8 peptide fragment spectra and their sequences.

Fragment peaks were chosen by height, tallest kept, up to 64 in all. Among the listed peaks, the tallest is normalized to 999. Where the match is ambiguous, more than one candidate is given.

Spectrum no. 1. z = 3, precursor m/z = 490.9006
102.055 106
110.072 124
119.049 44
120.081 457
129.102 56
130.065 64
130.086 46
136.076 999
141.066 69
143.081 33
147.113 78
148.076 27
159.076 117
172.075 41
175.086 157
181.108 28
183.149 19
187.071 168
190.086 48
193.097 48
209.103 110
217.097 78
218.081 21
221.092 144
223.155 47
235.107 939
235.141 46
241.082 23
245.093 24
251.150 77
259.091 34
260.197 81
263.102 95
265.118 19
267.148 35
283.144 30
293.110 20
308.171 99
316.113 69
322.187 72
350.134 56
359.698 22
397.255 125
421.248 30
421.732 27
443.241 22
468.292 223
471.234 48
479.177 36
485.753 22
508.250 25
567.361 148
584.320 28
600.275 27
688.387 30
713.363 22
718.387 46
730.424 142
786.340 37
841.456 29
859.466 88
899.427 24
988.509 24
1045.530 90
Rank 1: DFYGEEYVAHIK
Match probability: 99%
Modified residues: none; Monoisotopic mass: 1469.6827 Da; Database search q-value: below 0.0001; Order taken from the database: D1-F2
Annotation: [(136.076, "Imm-Y"), (235.107, "a2"), (120.081, "Imm-F"), (468.292, "y4"), (187.071, "int. GE"), (567.361, "y5"), (221.092, "int. YG"), (730.424, "y6"), (397.255, "y3"), (110.072, "Imm-H"), (159.076, "int. GE-28"), (209.103, "int. AH"), (102.055, "Imm-E"), (308.171, "int. VAH"), (263.102, "b2"), (1045.530, "y9"), (859.466, "y7"), (260.197, "y2"), (147.113, "y1"), (251.150, "int. HI"), (322.187, "int. AHI"), (316.113, "int. GEE"), (350.134, "int. YGE"), (129.102, "y1-18"), (193.097, "int. YG-28"), (471.234, "int. YVAH"), (223.155, "int. HI-28"), (130.086, "y1-17"), (479.177, "int. YGEE"), (259.091, "int. EE"), (841.456, "y7-18"), (181.108, "int. AH-28"), (988.509, "y8"), (245.093, "b2-18"), (241.082, "int. EE-18"), (485.753, "y8-18^2+"), (293.110, "int. EY"), (265.118, "int. EY-28")]

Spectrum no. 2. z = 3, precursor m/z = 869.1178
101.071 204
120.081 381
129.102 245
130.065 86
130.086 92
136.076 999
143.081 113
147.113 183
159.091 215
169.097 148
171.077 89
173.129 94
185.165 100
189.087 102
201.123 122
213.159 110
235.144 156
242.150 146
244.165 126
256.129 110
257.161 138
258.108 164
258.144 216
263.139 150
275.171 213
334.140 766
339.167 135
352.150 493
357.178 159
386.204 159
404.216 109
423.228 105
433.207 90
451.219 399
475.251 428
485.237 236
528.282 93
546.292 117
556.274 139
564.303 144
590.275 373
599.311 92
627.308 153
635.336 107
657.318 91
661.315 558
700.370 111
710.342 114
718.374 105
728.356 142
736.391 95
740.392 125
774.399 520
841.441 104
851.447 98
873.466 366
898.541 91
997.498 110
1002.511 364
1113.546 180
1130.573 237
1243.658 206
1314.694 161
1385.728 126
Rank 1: STYVLATPASTQAALQEVLADAEQK
Match probability: 99%
Modified residues: none; Monoisotopic mass: 2604.3283 Da; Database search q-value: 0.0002; Order taken from the database: S1-T2, P8-Q12
Annotation: [(136.076, "Imm-Y"), (334.140, "b3-18"), (661.315, "y6"), (774.399, "y7"), (352.150, "b3"), (475.251, "y4"), (451.219, "b4"), (590.275, "y5"), (873.466, "y8"), (1002.511, "y9"), (129.102, "y1-18"), (1130.573, "y10"), (485.237, "int. PASTQ"), (258.144, "y2-17"), (275.171, "y2"), (1243.658, "y11"), (101.071, "Imm-Q"), (147.113, "y1"), (1113.546, "y10-17"), (258.108, "int. QE"), (1314.694, "y12"), (386.204, "y3-18"), (357.178, "int. QEV"), (235.144, "int. YV-28"), (263.139, "int. YV"), (169.097, "int. PA"), (242.150, "int. LQ"), (564.303, "b5"), (556.274, "int. PASTQA"), (257.161, "y2-18"), (339.167, "int. QEV-18"), (1385.728, "y13"), (546.292, "b5-18"), (143.081, "int. AA"), (213.159, "int. VL"), (256.129, "int. PAS"), (404.216, "y3"), (635.336, "b6"), (718.374, "b7-18"), (189.087, "b2"), (185.165, "int. VL-28"), (736.391, "b7"), (130.086, "y1-17"), (433.207, "b4-18"), (171.077, "b2-18")]

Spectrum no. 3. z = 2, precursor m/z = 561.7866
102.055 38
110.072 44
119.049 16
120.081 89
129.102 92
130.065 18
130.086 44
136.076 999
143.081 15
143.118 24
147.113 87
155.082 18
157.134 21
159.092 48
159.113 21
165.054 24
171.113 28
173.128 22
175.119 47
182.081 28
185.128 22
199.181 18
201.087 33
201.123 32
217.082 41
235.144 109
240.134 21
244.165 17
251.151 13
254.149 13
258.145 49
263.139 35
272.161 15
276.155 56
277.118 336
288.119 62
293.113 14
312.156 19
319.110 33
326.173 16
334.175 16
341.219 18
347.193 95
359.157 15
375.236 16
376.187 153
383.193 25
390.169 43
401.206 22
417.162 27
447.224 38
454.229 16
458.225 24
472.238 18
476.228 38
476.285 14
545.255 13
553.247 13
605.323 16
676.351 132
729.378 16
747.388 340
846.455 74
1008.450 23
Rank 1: (+42.01)-AYVALSEAEK
Match probability: 99%
Modified residues: acetylation on the N-terminus; Monoisotopic mass: 1121.5605 Da; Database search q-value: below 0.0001; Organism: Drosophila melanogaster; Order taken from the database: A1-Y2, L5-E7
Annotation: [(136.076, "Imm-Y"), (747.388, "y7"), (277.118, "b2"), (376.187, "b3"), (676.351, "y6"), (235.144, "int. YV-28"), (347.193, "y3"), (129.102, "y1-18"), (147.113, "y1"), (846.455, "y8"), (288.119, "int. SEA"), (276.155, "y2"), (258.145, "y2-18"), (130.086, "y1-17"), (217.082, "int. SE"), (447.224, "b4"), (102.055, "Imm-E"), (263.139, "int. YV"), (201.087, "int. EA"), (201.123, "int. LS"), (171.113, "int. VA"), (417.162, "int. SEAE"), (143.118, "int. VA-28"), (458.225, "y4-18"), (185.128, "int. AL"), (173.128, "int. LS-28"), (401.206, "int. ALSE"), (157.134, "int. AL-28"), (334.175, "int. YVA"), (729.378, "y7-18"), (272.161, "int. ALS"), (545.255, "y5-18"), (254.149, "int. ALS-18")]

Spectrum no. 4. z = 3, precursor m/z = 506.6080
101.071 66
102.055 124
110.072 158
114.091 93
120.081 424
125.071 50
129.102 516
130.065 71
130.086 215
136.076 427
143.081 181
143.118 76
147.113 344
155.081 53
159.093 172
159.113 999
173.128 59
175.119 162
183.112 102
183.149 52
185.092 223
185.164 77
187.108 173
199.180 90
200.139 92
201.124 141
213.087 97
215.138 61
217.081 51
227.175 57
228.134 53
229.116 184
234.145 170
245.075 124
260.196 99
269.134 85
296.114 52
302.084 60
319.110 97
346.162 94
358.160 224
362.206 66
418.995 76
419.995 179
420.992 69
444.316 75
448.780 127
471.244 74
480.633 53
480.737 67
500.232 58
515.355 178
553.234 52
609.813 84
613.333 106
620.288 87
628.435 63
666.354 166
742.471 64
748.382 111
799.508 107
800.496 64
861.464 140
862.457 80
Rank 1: SVLDEIIKQEESK
Match probability: 99%
Modified residues: none; Monoisotopic mass: 1516.7985 Da; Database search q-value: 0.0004; Organism: Drosophila melanogaster; Order taken from the database: S1-V2, D4-I6, Q9-E11
Annotation: [(159.113, "a2"), (129.102, "y1-18"), (147.113, "y1"), (358.160, "int. LDE"), (130.086, "y1-17"), (187.108, "b2"), (234.145, "y2"), (666.354, "y11^2+"), (861.464, "y7"), (102.055, "Imm-E"), (748.382, "y6"), (346.162, "y3-17"), (620.288, "y5"), (609.813, "y10^2+"), (471.244, "int. LDEI"), (101.071, "Imm-Q")]

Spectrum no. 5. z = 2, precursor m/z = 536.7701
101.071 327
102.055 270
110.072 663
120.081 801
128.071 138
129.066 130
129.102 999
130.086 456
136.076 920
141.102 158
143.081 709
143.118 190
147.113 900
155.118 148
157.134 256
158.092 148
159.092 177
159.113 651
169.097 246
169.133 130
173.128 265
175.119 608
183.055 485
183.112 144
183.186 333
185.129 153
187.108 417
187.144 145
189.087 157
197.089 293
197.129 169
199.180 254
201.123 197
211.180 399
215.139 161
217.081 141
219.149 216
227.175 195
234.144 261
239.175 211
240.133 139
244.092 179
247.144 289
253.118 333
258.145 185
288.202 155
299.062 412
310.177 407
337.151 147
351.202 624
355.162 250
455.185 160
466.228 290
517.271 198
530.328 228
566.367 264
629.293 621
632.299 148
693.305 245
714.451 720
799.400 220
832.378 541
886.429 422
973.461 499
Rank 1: VSSGIYDGFK
Match probability: 99%
Modified residues: none; Monoisotopic mass: 1071.5237 Da; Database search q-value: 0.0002; Organism: Drosophila melanogaster; Order taken from the database: G4-I5, G8-F9
Annotation: [(129.102, "y1-18"), (136.076, "Imm-Y"), (147.113, "y1"), (120.081, "Imm-F"), (159.113, "a2"), (351.202, "y3"), (629.293, "y5"), (973.461, "y9"), (130.086, "y1-17"), (886.429, "y8"), (187.108, "b2"), (466.228, "y4"), (169.097, "b2-18"), (799.400, "y7"), (258.145, "int. SGI"), (240.133, "int. SGI-18")]

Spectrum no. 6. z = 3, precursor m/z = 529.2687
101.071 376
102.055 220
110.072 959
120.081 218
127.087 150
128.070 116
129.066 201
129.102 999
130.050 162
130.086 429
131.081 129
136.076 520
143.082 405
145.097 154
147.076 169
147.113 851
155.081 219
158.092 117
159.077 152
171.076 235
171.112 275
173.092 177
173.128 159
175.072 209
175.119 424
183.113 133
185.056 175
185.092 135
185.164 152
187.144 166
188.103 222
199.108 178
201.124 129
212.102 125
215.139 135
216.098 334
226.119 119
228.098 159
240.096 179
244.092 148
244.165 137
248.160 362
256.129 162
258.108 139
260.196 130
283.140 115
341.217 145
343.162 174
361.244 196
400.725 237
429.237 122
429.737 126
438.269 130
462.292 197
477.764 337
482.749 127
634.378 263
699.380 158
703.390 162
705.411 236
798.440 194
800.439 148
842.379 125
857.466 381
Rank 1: NTSSTTTSTATATITK
Match probability: 90%
Modified residues: none; Monoisotopic mass: 1584.7843 Da; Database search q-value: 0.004; Organism: Drosophila melanogaster; Order taken from the database: N1-T2, S3-T9, T11-A12
Annotation: [(129.102, "y1-18"), (147.113, "y1"), (130.086, "y1-17"), (248.160, "y2"), (216.098, "b2"), (634.378, "y6"), (705.411, "y7"), (188.103, "a2"), (462.292, "y4"), (361.244, "y3")]

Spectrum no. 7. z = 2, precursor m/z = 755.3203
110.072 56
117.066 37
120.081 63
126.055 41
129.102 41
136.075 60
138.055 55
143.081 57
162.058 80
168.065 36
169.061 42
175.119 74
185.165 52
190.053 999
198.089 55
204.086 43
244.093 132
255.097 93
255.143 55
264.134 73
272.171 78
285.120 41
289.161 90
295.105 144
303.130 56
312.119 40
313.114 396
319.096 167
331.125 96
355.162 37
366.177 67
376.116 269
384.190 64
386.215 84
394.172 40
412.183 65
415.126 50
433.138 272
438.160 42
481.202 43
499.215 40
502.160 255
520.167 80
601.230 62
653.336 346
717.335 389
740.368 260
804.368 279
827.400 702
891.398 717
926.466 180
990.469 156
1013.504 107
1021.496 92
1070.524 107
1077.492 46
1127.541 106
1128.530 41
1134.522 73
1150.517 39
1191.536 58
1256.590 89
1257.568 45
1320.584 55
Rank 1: (+42.01)-M(+15.99)EGGSVSSPSM(+15.99)GGPR
Match probability: 99%
Modified residues: acetylation on the N-terminus, oxidation on M1 and oxidation on M11; Monoisotopic mass: 1508.6235 Da; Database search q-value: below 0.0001; Organism: Drosophila melanogaster; Order taken from the database: P9-M11
Annotation: [(190.053, "b1"), (891.398, "y9"), (827.400, "y9-64"), (717.335, "y7"), (653.336, "y7-64"), (804.368, "y8"), (433.138, "b4"), (376.116, "b3"), (740.368, "y8-64"), (502.160, "b5-18"), (926.466, "y10-64"), (319.096, "b2"), (990.469, "y10"), (244.093, "int. EGG"), (1013.504, "y11-64"), (1070.524, "y12-64"), (1127.541, "y13-64"), (331.125, "int. EGGS"), (255.097, "b2-64"), (1256.590, "y14-64"), (386.215, "y4"), (162.058, "a1"), (520.167, "b5"), (272.171, "y2"), (175.119, "y1"), (1134.522, "y12"), (601.230, "b6-18"), (1191.536, "y13"), (255.143, "y2-17"), (1320.584, "y14"), (415.126, "b4-18"), (1077.492, "y11"), (394.172, "y8-17^2+"), (312.119, "b3-64")]

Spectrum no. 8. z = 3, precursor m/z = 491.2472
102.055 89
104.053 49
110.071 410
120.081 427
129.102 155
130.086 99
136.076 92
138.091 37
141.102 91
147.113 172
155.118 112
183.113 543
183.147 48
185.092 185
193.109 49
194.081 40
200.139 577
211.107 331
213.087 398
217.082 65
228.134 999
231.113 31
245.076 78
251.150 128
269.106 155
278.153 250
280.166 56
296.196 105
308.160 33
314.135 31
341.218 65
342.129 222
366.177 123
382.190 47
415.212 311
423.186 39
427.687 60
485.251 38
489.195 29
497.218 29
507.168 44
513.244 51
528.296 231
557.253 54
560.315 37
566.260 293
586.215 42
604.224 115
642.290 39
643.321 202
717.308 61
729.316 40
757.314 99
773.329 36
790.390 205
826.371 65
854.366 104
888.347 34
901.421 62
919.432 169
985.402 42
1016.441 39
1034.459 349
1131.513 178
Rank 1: LNLPDEFDLHMK
Match probability: 99%
Modified residues: none; Monoisotopic mass: 1470.7177 Da; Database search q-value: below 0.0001; Organism: Drosophila melanogaster; Order taken from the database: L1-N2
Annotation: [(228.134, "b2"), (200.139, "a2"), (120.081, "Imm-F"), (110.071, "Imm-H"), (213.087, "int. PD"), (1034.459, "y8"), (211.107, "b2-17"), (415.212, "y3"), (566.260, "y9^2+"), (278.153, "y2"), (528.296, "y4"), (342.129, "int. PDE"), (790.390, "y6"), (643.321, "y5"), (185.092, "int. PD-28"), (1131.513, "y9"), (147.113, "y1"), (919.432, "y7"), (269.106, "int. HM"), (129.102, "y1-18"), (251.150, "int. LH"), (366.177, "int. DLH"), (604.224, "int. PDEFD"), (130.086, "y1-17"), (102.055, "Imm-E"), (245.076, "int. DE"), (341.218, "b3"), (217.082, "int. DE-28"), (901.421, "y7-18"), (717.308, "int. PDEFDL"), (557.253, "y9-18^2+"), (513.244, "int. FDLH"), (104.053, "Imm-M"), (382.190, "int. LHM"), (507.168, "int. DEFD"), (1016.441, "y8-18"), (489.195, "int. PDEF"), (497.218, "int. DLHM")]

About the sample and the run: The sample was sourced from Drosophila melanogaster. enzyme=trypsin. MS2 spectra: HCD, acquired on Q Exactive.